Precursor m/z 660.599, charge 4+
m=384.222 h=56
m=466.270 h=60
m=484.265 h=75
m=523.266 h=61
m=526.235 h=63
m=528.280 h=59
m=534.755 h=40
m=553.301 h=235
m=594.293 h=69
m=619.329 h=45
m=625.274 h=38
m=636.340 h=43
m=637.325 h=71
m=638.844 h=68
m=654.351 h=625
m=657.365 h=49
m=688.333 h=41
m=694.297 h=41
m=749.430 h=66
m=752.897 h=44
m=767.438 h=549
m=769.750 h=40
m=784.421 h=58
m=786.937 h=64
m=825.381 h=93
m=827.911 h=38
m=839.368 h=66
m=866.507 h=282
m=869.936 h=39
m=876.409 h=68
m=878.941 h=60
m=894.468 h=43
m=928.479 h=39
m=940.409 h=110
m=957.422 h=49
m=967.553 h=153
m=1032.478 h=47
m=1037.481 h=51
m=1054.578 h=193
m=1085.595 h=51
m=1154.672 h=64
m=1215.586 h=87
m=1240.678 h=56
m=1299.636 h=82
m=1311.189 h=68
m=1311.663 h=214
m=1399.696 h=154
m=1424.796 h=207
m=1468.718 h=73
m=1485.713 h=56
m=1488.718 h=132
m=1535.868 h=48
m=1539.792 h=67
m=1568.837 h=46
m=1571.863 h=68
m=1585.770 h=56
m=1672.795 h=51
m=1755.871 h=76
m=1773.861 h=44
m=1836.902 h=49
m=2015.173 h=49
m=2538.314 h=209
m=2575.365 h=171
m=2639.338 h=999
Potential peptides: {"TPAM[Oxidation]HASLDKFLASVSTVLTSKYR": "99%"}
Modifications: oxidation on M4
Chemical formula: C117H191N31O36S
Calculated mass: 2638.3789 Da
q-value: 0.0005
Neutral mass: 2638.367 Da
Peak identities: 2639.338 precursor | 654.351 y_5 | 767.438 y_6 | 866.507 y_7 | 553.301 y_4 | 1311.663 b_12-17 | 2538.314 y_23 | 1424.796 y_13 | 1054.578 y_9 | 1399.696 b_13 | 967.553 y_8 | 940.409 b_9 | 825.381 b_8 | 1215.586 b_11 | 1755.871 b_17-18 | 484.265 y_8^2+ | 1468.718 b_14-18 | 637.325 y_5-17 | 876.409 b_9-64 | 1571.863 y_14 | 749.430 y_6-18 | 526.235 b_10-17^2+ | 466.270 y_3 | 878.941 b_17-17^2+ | 384.222 y_6^2+ | 1240.678 y_11 | 1585.770 b_15 | 1672.795 b_16 | 1773.861 b_17 | 636.340 y_5-18 | 694.297 b_7-18 | 534.755 b_10^2+ | 928.479 b_18-17^2+ | 827.911 b_16-18^2+ | 625.274 b_6

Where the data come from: The sample material stems from Rattus norvegicus. Sample details: material: striatal slice releasate; extract: C18 microbead capture. Enzyme field: none; sample not digested. The spectra were recorded on timsTOF Pro 2.